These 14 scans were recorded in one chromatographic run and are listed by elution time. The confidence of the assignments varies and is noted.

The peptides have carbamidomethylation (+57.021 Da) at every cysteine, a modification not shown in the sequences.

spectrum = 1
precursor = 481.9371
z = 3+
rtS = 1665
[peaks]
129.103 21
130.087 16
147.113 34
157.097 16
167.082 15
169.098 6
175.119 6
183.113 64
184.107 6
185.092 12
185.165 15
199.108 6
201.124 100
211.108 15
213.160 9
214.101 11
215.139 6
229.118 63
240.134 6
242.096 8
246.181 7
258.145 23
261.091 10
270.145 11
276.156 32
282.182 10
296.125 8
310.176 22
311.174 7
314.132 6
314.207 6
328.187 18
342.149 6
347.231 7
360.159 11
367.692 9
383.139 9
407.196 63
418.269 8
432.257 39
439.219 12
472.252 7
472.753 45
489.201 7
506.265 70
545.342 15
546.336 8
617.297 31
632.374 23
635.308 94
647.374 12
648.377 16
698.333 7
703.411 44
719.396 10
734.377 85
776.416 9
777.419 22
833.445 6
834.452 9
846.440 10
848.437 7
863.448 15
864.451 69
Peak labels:
129.103  y1-H2O
130.087  y1-NH3
147.113  y1
185.165  a2
201.124  y4-NH3 2+
213.160  b2
246.181  y2
314.207  b3
347.231  y3
418.269  y4
647.374  y6
648.377  b7-H2O
776.416  y7
777.419  b8-H2O
863.448  y8
864.451  y8 iso1
Match: VITPAPSETQATVK isolated at M+2, 0.99
Protein: Copper amine oxidase-like protein (Moth_2343, Q2RG10)

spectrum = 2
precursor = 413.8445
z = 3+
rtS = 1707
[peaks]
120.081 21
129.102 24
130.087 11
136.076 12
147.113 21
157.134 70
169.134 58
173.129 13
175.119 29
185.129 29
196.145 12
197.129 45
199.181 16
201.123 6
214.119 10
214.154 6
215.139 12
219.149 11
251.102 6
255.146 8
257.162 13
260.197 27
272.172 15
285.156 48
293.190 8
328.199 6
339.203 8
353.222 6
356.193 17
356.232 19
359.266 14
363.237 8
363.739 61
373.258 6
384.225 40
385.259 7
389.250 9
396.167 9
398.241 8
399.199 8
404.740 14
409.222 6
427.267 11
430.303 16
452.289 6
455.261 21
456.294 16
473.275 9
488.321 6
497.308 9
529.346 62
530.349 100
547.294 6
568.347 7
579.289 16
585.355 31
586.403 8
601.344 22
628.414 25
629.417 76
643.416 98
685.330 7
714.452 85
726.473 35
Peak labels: no assignments
Match: no reliable match

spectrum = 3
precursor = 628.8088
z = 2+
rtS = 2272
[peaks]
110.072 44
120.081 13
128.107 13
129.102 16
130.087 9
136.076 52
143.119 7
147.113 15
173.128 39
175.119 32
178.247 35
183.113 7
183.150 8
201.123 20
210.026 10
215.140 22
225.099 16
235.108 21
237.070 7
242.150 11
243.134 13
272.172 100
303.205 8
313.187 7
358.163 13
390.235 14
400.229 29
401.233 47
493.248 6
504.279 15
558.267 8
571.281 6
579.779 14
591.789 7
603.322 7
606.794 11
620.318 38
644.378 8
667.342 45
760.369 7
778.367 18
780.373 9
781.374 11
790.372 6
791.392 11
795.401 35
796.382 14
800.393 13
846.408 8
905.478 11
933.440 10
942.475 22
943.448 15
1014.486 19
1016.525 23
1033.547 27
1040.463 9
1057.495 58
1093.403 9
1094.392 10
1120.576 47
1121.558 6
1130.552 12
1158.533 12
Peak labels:
175.119  y1
215.140  a2
243.134  b2
272.172  y2
358.163  b3
558.267  y5
795.401  b7-H2O
796.382  b7-NH3
800.393  y7
1014.486  y9
Match: IEDVQ[Deamidated]LNGDPR, 0.80; alternatively IEDVQLN[Deamidated]GDPR, 0.15

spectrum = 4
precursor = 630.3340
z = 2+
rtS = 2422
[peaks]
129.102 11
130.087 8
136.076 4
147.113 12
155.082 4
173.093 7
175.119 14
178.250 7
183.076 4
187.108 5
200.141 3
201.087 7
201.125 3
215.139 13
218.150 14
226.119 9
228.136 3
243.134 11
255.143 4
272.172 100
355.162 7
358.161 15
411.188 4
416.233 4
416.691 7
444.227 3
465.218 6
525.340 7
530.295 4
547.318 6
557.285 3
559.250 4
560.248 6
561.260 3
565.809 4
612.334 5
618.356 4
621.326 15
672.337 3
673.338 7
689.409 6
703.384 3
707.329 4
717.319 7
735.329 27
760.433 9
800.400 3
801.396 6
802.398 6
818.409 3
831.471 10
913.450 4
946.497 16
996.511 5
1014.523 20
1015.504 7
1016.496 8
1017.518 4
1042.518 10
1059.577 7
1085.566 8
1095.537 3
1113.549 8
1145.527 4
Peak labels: no assignments
Match: no peptide assigned

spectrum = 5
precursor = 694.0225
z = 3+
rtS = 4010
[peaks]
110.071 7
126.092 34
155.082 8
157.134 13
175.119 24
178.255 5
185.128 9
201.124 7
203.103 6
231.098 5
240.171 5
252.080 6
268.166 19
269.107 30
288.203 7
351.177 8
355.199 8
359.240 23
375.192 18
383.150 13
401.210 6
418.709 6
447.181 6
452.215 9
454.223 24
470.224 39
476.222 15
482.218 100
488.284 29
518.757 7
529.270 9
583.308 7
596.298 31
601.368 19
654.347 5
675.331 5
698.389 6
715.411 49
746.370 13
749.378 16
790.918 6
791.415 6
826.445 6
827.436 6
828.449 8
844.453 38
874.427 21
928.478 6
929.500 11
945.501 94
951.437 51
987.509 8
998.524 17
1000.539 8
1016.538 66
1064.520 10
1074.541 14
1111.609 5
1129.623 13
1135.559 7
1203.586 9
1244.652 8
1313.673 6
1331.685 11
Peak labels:
110.071  immonium H
126.092  immonium K(ac)-NH3
157.134  internal LA-CO
175.119  y1
185.128  internal LA
203.103  internal TE-CO
231.098  internal TE
240.171  internal PK[Acetyl]-CO
268.166  internal PK[Acetyl]
269.107  b2
288.203  y2
351.177  internal HGGV
355.199  internal PK[Acetyl]S
359.240  y3
375.192  b7 2+
383.150  b4
418.709  b8 2+
454.223  a5
470.224  internal PK[Acetyl]SD
476.222  b9 2+
482.218  b5
488.284  y4
583.308  internal PK[Acetyl]SDL
601.368  y5
654.347  internal PK[Acetyl]SDLA
698.389  y6-NH3
715.411  y6
749.378  b7
790.918  y14-H2O 2+
791.415  y14-NH3 2+
826.445  y7-H2O
844.453  y7
928.478  y8-NH3
945.501  y8
951.437  b9
998.524  y9-H2O
1016.538  y9
1064.520  b10
1111.609  y10-H2O
1129.623  y10
1135.559  b11
1244.652  y11
1313.673  y12-H2O
1331.685  y12
Match: MHGGVPK[Acetyl]SDLATENLEALR, 0.90

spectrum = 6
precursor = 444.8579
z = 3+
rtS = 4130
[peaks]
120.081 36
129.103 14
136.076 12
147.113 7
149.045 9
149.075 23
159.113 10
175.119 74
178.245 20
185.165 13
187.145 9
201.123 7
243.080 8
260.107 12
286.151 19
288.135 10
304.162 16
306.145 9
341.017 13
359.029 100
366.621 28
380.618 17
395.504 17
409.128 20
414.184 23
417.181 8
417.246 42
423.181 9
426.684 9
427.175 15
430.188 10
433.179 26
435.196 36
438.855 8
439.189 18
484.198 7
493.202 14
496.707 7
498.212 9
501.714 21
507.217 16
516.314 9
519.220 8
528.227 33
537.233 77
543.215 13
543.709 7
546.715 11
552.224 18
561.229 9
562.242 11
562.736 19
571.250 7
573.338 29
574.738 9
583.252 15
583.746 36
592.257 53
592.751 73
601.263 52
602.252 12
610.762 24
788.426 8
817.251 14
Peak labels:
120.081  immonium F
175.119  y1
243.080  b2-NH3
260.107  b2
286.151  y2-H2O
304.162  y2
417.246  y3
435.196  y7-H2O 2+
438.855  prec-H2O 3+
493.202  y8-NH3 2+
501.714  y8 2+
516.314  y4
528.227  y9-H2O 2+
537.233  y9 2+
573.338  y5
592.257  y10-H2O 2+
592.751  y10-NH3 2+
601.263  y10 2+
817.251  b7
Match: MQADFEGVLER, carrying a calcium ion in place of two protons (+37.947 Da) at an undetermined site, 0.90

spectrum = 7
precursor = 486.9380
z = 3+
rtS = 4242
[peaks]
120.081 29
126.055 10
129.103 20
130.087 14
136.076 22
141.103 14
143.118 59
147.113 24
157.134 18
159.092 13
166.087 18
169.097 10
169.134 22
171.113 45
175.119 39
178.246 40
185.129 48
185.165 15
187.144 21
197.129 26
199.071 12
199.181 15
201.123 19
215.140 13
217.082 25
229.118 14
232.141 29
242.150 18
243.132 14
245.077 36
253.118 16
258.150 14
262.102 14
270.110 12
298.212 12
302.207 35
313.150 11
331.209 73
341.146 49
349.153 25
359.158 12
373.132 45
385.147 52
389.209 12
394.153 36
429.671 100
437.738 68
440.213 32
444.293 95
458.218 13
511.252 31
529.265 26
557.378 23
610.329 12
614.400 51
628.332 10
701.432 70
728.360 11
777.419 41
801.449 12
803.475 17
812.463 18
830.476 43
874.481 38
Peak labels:
175.119  y1
199.071  b2-H2O
217.082  b2
232.141  y2
242.150  internal AAV
270.110  b3-H2O
331.209  y3
341.146  b4-H2O
359.158  b4
440.213  b5-H2O
444.293  y4
511.252  b6-H2O
529.265  b6
557.378  y5
614.400  y6
628.332  b7
701.432  y7
812.463  y8-H2O
830.476  y8
Match: ESAAVAVESGLIVGR isolated at M+1, 0.99

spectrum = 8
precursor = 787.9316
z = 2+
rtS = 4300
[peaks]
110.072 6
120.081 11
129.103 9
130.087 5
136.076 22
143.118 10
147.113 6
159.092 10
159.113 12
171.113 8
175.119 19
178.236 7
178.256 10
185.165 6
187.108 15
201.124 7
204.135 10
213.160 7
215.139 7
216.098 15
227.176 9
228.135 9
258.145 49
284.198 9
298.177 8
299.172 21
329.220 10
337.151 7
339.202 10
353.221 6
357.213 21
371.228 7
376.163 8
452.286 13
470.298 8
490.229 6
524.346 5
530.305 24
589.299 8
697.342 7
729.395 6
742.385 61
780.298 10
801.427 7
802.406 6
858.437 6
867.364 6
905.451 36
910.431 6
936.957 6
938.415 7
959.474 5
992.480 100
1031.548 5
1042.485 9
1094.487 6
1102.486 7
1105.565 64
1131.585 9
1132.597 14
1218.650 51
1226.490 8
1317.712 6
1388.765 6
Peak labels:
136.076  immonium Y
143.118  immonium K(ac)
159.113  a2
171.113  internal VA
175.119  y1
185.165  internal VL-CO
187.108  b2
201.124  internal LS
213.160  internal VL
227.176  internal LL
258.145  b3
284.198  internal AVL
329.220  a4
339.202  b4-H2O
357.213  b4
452.286  b5-H2O
470.298  b5
530.305  y4
742.385  y6
905.451  y7
992.480  y8
1105.565  y9
1218.650  y10
1317.712  y11
1388.765  y12
Match: SVAVLLSYPDK[Acetyl]NAR, 0.90

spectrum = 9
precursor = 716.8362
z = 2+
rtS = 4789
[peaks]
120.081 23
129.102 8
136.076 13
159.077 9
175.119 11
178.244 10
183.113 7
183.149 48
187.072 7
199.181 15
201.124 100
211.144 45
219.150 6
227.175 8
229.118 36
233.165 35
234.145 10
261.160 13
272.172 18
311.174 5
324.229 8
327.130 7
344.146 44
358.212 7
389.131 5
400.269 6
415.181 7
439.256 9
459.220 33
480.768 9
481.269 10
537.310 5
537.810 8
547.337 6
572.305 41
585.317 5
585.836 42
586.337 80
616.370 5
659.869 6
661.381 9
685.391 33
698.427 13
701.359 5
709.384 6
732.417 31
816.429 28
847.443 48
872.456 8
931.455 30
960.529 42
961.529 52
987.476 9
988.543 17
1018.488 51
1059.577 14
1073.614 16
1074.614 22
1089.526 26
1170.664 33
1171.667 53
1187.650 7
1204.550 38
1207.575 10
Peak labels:
129.102  y1-H2O
201.124  a2
229.118  b2
234.145  y2
344.146  b3
389.131  internal DASD
415.181  b4
459.220  y5
572.305  y6
685.391  y7
816.429  y8
931.455  y9
1018.488  y10
1089.526  y11
1204.550  y12
Match: DLDASDMLID[Dehydrated]GASK, 0.75; alternatively DLDASDMLIDGAS[Dehydrated]K, 0.10
Protein: Copper amine oxidase-like protein (Moth_2343, Q2RG10)

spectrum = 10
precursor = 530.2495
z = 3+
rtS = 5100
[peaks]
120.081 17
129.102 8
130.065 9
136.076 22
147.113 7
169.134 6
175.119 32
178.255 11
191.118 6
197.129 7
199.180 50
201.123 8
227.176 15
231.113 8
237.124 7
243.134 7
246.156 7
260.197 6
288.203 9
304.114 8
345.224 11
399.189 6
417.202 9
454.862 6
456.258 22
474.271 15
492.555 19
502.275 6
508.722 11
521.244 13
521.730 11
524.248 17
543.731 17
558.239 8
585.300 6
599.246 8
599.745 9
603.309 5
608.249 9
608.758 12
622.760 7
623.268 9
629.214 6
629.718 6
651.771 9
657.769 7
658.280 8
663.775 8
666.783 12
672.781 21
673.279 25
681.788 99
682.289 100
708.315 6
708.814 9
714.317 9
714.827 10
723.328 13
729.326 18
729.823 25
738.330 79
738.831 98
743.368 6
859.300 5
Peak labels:
120.081  immonium F
175.119  y1
199.180  a2
227.176  b2
246.156  y2
345.224  y3
454.862  y12 3+
456.258  y4-H2O
474.271  y4
492.555  y13 3+
521.244  internal LFEM
524.248  prec-H2O 3+
543.731  y10 2+
599.246  y11-H2O 2+
599.745  y11-NH3 2+
608.249  y11 2+
672.781  y12-H2O 2+
673.279  y12-NH3 2+
681.788  y12 2+
682.289  y12 2+ iso1
729.326  y13-H2O 2+
729.823  y13-NH3 2+
738.330  y13 2+
738.831  y13 2+ iso1
Match: ILFEMAGVSEEVAR plus a calcium ion in place of two protons (+37.947 Da), site not determined, 0.90
Protein: Large ribosomal subunit protein uL16 (rplP, Q2RFQ4)

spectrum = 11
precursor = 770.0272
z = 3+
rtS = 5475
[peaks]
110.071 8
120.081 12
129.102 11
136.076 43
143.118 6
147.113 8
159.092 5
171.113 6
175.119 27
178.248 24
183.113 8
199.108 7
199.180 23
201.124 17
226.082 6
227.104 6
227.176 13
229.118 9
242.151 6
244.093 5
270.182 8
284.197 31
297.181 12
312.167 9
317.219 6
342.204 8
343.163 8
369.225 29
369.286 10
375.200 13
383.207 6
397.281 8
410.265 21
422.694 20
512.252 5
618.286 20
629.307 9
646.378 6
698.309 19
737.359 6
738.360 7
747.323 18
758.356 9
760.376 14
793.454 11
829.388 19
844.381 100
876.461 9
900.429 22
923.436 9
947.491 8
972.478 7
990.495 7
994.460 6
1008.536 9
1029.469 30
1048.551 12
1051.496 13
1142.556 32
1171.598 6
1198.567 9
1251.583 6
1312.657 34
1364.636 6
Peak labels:
136.076  immonium Y
159.092  immonium W
175.119  y1
244.093  internal GAD
343.163  internal ENV
369.225  a3
375.200  y3
383.207  internal PWV
422.694  y8 2+
512.252  internal PWVE
618.286  y6
747.323  y7
844.381  y8
972.478  b8-H2O
990.495  b8
Match: LPWVETTYMENVPEGADAER isolated at M+1, 0.90

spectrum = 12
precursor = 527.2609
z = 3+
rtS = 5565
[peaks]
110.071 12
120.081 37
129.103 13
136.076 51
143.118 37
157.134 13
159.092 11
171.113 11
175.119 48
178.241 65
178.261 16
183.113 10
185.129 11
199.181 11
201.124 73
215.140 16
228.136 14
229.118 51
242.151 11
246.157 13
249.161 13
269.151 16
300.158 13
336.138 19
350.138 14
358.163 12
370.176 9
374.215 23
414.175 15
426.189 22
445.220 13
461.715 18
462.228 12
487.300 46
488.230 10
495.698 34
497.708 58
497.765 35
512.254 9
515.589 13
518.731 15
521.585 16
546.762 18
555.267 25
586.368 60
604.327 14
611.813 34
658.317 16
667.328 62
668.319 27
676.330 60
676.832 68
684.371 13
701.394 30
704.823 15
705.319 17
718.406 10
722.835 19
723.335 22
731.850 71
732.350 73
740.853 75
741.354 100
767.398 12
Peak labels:
157.134  internal AI-CO
175.119  y1
185.129  internal AI
201.124  a2
229.118  b2
242.151  internal LQ
246.157  y2
300.158  internal LDA
358.163  b3
370.176  y6 2+
374.215  y3
487.300  y4
521.585  prec-NH3 3+
555.267  y10 2+
586.368  y5
611.813  y11 2+
667.328  y12-H2O 2+
676.330  y12 2+
676.832  y12 2+ iso1
731.850  y13-H2O 2+
732.350  y13-H2O 2+ iso1
740.853  y13 2+
741.354  y13 2+ iso1
Match: VEELDAAIDVLQAR plus a calcium ion in place of two protons (+37.947 Da), site not determined, 0.90
Protein: ACT domain protein (Moth_0514, Q2RL45)

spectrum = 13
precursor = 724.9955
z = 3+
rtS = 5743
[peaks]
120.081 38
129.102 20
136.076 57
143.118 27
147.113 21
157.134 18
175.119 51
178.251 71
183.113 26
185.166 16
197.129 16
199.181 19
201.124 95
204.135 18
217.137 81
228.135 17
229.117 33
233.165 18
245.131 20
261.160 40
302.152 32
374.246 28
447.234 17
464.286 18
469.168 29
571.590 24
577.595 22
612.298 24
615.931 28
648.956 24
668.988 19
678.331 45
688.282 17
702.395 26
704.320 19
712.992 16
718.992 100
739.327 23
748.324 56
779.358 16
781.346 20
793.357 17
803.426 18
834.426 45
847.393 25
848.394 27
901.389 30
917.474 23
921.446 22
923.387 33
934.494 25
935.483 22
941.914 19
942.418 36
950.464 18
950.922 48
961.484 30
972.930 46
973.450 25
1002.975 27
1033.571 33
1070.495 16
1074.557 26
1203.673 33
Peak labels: no assignments
Match: no peptide assigned

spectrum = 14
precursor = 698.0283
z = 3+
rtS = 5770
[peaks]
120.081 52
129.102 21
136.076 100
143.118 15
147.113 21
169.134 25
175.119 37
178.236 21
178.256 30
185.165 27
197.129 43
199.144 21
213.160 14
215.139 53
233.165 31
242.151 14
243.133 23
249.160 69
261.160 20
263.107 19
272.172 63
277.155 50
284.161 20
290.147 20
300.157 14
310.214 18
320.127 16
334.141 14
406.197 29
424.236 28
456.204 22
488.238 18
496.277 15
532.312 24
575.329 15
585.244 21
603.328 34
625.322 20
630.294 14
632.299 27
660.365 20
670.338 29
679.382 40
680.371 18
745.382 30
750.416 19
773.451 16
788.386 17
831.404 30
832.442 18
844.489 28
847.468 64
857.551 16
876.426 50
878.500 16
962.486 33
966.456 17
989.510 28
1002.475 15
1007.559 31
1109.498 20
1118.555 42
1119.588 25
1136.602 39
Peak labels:
120.081  immonium F
129.102  y1-H2O
136.076  immonium Y
147.113  y1
215.139  a2
243.133  b2
300.157  internal IAD
310.214  internal IPV
424.236  y9 2+
496.277  internal PVIAD
532.312  y6
625.322  internal PVIADE
679.382  y7
750.416  y8
847.468  y9
962.486  y10
Match: EIPVIADEYVDPAFGTGAVK isolated at M+1, 0.90

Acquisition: Source species: Moorella thermoacetica ATCC 39073. Conditions of this sample: strain: ATCC 39073. Proteolysis: trypsin. The instrument in this experiment was Orbitrap Fusion Lumos; ions were fragmented by HCD.